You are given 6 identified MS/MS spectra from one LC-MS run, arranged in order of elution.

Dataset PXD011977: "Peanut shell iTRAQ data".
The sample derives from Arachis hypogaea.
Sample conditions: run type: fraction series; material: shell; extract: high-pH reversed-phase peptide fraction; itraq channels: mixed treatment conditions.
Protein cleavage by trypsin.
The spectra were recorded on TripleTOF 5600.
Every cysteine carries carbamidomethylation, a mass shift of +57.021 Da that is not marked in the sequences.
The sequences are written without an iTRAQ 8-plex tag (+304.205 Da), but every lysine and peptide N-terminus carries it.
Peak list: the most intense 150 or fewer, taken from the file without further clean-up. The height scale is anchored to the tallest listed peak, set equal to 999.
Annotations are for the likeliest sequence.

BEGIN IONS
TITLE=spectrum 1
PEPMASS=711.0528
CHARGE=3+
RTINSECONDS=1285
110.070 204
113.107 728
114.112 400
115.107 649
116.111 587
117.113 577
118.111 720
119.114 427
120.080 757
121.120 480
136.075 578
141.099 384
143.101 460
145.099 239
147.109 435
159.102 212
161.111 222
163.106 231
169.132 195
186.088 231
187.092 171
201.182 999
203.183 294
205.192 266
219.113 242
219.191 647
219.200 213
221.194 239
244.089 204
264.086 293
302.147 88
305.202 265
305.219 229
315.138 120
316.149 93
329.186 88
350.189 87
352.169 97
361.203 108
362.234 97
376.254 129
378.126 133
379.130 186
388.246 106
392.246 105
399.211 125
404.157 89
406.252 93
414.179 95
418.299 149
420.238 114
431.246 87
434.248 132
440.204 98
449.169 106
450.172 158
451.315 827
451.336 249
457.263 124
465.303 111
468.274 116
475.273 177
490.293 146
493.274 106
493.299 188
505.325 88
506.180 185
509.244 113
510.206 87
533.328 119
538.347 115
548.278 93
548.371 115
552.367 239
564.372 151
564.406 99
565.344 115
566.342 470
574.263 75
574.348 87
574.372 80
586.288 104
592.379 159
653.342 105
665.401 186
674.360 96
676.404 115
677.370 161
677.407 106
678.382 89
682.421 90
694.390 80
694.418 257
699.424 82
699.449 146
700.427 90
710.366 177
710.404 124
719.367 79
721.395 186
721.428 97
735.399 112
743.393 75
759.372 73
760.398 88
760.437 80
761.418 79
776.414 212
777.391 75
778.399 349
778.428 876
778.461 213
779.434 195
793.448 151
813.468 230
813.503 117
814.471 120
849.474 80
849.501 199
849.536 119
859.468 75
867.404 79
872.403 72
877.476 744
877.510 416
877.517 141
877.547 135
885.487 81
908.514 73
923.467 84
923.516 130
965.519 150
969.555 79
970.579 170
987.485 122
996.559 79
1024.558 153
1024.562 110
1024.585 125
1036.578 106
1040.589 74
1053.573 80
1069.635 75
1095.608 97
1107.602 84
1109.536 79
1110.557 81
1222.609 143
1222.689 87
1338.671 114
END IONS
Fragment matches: 451.32 = y1; 566.34 = y2; 908.51 = y5; 965.52 = y6; 1036.58 = y7; 1107.60 = y8; 677.37 = y10²⁺; 493.30 = b2; 721.40 = b4; 778.43 = b5; 877.51 = b6; 1024.56 = b7; 1095.61 = b8; 1338.67 = b11; 676.40 = y3-H2O; 475.27 = b2-H2O; 574.35 = b3-H2O; 859.47 = b6-H2O; 465.30 = a2; 564.37 = a3; 849.50 = a6; 316.15 = SVE internal; 113.11 = reporter; 114.11 = reporter; 115.11 = reporter; 116.11 = reporter; 117.11 = reporter; 118.11 = reporter; 119.11 = reporter; 121.12 = reporter; 779.43 = b5+i
Candidate: TSVEGVFAAGDVQDK
Conf.: 99%
Not ruled out: n/a

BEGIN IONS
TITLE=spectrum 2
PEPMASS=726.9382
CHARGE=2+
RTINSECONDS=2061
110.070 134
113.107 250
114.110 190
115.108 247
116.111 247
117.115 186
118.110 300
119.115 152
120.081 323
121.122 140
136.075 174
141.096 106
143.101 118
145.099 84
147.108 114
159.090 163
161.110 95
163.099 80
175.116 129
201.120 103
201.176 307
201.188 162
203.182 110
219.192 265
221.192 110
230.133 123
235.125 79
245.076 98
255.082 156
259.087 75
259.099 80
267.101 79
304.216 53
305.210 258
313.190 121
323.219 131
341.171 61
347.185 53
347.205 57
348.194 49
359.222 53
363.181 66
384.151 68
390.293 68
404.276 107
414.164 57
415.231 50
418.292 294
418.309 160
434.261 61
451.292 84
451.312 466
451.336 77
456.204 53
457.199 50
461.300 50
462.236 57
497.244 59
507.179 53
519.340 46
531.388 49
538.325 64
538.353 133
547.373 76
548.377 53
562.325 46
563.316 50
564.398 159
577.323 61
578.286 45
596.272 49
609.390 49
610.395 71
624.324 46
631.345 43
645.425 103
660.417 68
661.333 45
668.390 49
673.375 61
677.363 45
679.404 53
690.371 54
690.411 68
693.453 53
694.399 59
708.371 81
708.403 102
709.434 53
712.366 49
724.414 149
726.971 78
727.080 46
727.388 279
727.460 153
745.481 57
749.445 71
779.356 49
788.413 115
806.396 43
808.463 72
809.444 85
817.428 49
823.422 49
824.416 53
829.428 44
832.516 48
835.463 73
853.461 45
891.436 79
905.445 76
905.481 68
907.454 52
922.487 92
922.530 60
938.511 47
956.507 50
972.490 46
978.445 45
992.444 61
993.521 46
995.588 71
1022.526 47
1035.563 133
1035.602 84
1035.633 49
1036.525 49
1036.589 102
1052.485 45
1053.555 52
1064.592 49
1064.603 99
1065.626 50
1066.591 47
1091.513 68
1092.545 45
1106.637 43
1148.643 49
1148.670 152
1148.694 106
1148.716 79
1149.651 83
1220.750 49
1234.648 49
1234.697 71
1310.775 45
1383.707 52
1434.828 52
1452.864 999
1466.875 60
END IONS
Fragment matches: 175.12 = y1; 708.40 = y6; 823.42 = y7; 922.49 = y8; 1035.60 = y9; 418.29 = b1; 531.39 = b2; 745.48 = b4; 832.52 = b5; 995.59 = b6; 806.40 = y7-NH3; 905.48 = y8-NH3; 1452.86 = parent; 136.08 = Y immonium; 305.21 = cleaved tag; 113.11 = reporter; 114.11 = reporter; 115.11 = reporter; 116.11 = reporter; 117.12 = reporter; 118.11 = reporter; 119.12 = reporter; 121.12 = reporter
Candidate: ILVDSYVALR
Conf.: 90%
Not ruled out: n/a

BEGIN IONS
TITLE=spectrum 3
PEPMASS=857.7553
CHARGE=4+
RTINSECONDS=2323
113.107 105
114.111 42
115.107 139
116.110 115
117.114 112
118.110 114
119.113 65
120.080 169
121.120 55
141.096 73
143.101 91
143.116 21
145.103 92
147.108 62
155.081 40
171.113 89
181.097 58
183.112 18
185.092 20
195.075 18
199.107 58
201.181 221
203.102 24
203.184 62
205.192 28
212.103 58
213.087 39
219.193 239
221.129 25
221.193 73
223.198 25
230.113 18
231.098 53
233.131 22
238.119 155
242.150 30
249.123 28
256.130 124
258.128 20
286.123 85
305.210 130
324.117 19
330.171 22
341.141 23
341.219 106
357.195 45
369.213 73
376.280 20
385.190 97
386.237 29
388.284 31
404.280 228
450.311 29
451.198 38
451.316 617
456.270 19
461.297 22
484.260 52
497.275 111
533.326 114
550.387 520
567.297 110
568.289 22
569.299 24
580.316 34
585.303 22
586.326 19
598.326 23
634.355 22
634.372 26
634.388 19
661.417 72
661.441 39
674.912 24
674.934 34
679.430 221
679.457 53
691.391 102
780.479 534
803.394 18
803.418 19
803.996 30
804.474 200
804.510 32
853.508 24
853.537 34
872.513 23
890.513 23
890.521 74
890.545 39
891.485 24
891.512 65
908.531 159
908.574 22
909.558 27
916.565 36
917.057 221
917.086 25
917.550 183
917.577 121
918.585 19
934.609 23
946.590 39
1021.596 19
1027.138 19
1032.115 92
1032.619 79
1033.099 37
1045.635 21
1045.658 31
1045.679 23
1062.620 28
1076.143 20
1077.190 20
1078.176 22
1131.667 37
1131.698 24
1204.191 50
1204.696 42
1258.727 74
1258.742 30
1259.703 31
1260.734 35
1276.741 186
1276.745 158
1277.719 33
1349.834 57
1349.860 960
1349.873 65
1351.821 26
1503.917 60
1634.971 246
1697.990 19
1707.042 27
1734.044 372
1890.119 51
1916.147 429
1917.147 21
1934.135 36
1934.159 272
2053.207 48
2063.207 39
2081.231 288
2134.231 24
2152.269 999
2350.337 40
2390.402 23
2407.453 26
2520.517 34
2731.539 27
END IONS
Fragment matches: 451.32 = y1; 550.39 = y2; 679.43 = y3; 780.48 = y4; 908.53 = y5; 1276.74 = y9; 404.28 = b1; 533.33 = b2; 634.37 = b3; 691.39 = b4; 804.47 = b5; 1349.86 = b7; 1503.92 = b9; 1634.97 = b10; 1734.04 = b11; 917.06 = b12²⁺; 1934.16 = b13; 2081.23 = b14; 2152.27 = b15; 2350.34 = b17; 1204.19 = b18²⁺; 1260.73 = b19²⁺; 661.42 = y3-H2O; 890.52 = y5-H2O; 891.51 = y5-NH3; 1258.73 = y9-H2O; 1259.70 = y9-NH3; 1916.15 = b13-H2O; 2063.21 = b14-H2O; 1032.12 = b14-H2O²⁺; 2134.23 = b15-H2O; 2731.54 = b21-H2O; 376.28 = a1; 853.51 = parent-NH3⁴⁺; 143.12 = GI-CO internal; 155.08 = PG internal; 171.11 = GI internal; 181.10 = PT-H2O internal; 199.11 = PT internal; 203.10 = ET-CO internal; 212.10 = QT-H2O internal; 213.09 = ET-H2O internal; 221.13 = TF-CO internal; 230.11 = QT internal; 231.10 = ET internal; 238.12 = PTG-H2O internal; 242.15 = LQ internal; 249.12 = TF internal; 256.13 = PTG internal; 286.12 = PGM internal; 369.21 = PTGL internal; 385.19 = PGMV internal; 484.26 = PGMVV internal; 497.28 = PTGLQ internal; 585.30 = PGMVVT internal; 305.21 = cleaved tag; 113.11 = reporter; 114.11 = reporter; 115.11 = reporter; 116.11 = reporter; 117.11 = reporter; 118.11 = reporter; 119.11 = reporter; 121.12 = reporter; 1032.62 = b14-H2O²⁺+i; 1204.70 = b18²⁺+i; 1917.15 = b13-H2O+i
Candidate: VETGILKPGMVVTFAPTGLQTEVK
Conf.: 99%
Not ruled out: n/a

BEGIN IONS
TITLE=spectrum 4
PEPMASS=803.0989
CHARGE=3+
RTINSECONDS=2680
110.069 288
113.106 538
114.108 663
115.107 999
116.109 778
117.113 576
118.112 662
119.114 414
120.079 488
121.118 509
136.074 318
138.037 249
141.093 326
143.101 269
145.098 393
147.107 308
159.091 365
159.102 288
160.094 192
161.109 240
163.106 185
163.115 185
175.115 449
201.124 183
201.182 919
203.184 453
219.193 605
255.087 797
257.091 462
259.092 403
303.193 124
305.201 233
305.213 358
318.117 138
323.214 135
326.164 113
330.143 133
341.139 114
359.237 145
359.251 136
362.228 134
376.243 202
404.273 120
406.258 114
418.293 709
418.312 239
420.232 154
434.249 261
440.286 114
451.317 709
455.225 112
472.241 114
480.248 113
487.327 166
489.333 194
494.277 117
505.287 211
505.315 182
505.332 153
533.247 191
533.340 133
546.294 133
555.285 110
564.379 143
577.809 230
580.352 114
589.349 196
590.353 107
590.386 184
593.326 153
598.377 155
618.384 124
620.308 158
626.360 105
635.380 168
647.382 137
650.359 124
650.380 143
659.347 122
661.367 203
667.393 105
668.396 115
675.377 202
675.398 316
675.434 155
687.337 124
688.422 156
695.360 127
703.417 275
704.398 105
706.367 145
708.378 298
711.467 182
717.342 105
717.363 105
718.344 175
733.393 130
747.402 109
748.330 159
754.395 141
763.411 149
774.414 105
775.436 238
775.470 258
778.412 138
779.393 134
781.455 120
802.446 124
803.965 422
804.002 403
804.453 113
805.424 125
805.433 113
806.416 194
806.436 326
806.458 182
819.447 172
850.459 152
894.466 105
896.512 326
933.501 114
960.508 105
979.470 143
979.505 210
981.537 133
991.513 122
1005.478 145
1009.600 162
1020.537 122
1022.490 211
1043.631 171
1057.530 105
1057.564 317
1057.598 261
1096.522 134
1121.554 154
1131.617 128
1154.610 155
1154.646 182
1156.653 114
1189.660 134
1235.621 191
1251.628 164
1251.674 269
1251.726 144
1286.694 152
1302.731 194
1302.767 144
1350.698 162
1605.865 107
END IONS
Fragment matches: 359.24 = y3; 708.38 = y6; 779.39 = y7; 1022.49 = y9; 1121.55 = y10; 1235.62 = y11; 376.24 = b1; 489.33 = b2; 590.39 = b3; 775.47 = b5; 1005.48 = y9-NH3; 136.07 = Y immonium; 305.21 = cleaved tag; 113.11 = reporter; 114.11 = reporter; 115.11 = reporter; 116.11 = reporter; 117.11 = reporter; 118.11 = reporter; 119.11 = reporter; 121.12 = reporter
Candidate: ALTNAIGNLNVQDAYADALR
Conf.: 90%
Not ruled out: n/a

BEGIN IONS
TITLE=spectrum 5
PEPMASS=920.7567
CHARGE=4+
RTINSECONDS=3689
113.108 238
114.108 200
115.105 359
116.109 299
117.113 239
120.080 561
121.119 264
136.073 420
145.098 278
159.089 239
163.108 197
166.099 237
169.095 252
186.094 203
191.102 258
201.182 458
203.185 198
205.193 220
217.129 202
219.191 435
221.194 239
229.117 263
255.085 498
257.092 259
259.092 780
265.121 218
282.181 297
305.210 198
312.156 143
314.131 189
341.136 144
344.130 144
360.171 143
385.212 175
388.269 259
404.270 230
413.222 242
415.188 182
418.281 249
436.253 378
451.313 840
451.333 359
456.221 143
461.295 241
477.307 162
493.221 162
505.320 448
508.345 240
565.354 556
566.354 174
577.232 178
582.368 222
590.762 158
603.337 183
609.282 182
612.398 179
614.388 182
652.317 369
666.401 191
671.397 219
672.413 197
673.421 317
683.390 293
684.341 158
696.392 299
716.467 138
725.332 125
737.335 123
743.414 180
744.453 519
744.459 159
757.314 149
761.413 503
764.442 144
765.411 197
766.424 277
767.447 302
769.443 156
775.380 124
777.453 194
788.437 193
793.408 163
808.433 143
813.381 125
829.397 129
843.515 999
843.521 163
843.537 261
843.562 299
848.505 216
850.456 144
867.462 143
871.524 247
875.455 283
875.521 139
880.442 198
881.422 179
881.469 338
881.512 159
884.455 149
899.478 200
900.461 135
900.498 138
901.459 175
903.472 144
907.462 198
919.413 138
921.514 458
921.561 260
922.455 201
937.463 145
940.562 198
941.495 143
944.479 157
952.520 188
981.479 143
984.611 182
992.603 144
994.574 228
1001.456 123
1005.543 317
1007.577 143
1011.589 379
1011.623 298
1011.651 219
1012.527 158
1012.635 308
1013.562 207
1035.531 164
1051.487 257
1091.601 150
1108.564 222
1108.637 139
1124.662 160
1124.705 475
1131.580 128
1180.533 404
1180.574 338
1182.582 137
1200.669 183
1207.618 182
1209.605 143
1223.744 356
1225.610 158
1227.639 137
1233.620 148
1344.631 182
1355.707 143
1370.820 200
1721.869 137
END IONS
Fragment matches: 451.31 = y1; 565.35 = y2; 696.39 = y3; 767.45 = y4; 881.47 = y5; 994.57 = y6; 505.32 = b2; 673.42 = b4; 744.45 = b5; 843.52 = b6; 940.56 = b7; 1011.62 = b8; 1124.71 = b9; 1223.74 = b10; 1370.82 = b11; 282.18 = PAI internal; 436.25 = PAAVP internal; 305.21 = cleaved tag; 113.11 = reporter; 114.11 = reporter; 115.11 = reporter; 116.11 = reporter; 117.11 = reporter; 121.12 = reporter; 566.35 = y2+i; 1012.64 = b8+i
Candidate: TVPAAVPAIVFLSGGQSEEEATLNLNAMNK
Conf.: 99%
Not ruled out: n/a

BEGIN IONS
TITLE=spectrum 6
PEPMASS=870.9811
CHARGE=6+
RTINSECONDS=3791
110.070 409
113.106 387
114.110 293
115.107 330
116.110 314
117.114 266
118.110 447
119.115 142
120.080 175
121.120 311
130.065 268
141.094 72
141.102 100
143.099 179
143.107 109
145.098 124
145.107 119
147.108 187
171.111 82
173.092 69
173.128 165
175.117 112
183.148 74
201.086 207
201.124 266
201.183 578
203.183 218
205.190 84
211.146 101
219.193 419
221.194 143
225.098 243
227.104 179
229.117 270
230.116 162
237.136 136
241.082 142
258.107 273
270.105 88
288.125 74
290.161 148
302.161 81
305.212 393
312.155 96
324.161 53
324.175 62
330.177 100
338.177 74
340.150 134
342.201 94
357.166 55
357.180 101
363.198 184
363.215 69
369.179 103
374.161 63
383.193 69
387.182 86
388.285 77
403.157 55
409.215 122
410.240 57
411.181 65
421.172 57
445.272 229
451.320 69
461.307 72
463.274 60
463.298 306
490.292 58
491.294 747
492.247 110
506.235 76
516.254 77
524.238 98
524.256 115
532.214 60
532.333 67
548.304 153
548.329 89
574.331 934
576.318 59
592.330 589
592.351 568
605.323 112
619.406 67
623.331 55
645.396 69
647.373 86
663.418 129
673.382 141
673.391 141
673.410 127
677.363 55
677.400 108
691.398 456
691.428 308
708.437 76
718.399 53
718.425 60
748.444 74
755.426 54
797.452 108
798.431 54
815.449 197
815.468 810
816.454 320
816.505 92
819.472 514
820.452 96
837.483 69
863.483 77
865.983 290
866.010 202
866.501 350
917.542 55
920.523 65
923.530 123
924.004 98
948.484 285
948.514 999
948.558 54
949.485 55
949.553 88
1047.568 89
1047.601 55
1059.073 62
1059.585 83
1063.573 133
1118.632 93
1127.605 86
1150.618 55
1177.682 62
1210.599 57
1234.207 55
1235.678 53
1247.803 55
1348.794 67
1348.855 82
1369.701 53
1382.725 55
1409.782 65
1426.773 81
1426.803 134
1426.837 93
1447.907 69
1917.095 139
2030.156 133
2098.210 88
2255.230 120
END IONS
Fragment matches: 175.12 = y1; 363.20 = y3; 492.25 = y4; 605.32 = y5; 718.40 = y6; 815.47 = y7; 1348.79 = y9; 1447.91 = y10; 837.48 = y12²⁺; 866.01 = y13²⁺; 491.29 = b1; 592.33 = b2; 691.40 = b3; 819.47 = b4; 948.51 = b5; 1047.57 = b6; 1118.63 = b7; 797.45 = y7-H2O; 798.43 = y7-NH3; 949.55 = y15-H2O²⁺; 2098.21 = y17-H2O; 574.33 = b2-H2O; 673.39 = b3-H2O; 1426.77 = b20-NH3²⁺; 463.30 = a1; 663.42 = a3; 342.20 = IDI internal; 383.19 = GPEV internal; 421.17 = DFGT internal; 619.41 = SVK internal; 110.07 = H immonium; 305.21 = cleaved tag; 113.11 = reporter; 114.11 = reporter; 115.11 = reporter; 116.11 = reporter; 117.11 = reporter; 118.11 = reporter; 119.12 = reporter; 121.12 = reporter
Candidate: WTVQEVAESVKEDFGTIDILVHSLANGPEVTKPLLETSR
Conf.: 90%
Not ruled out: n/a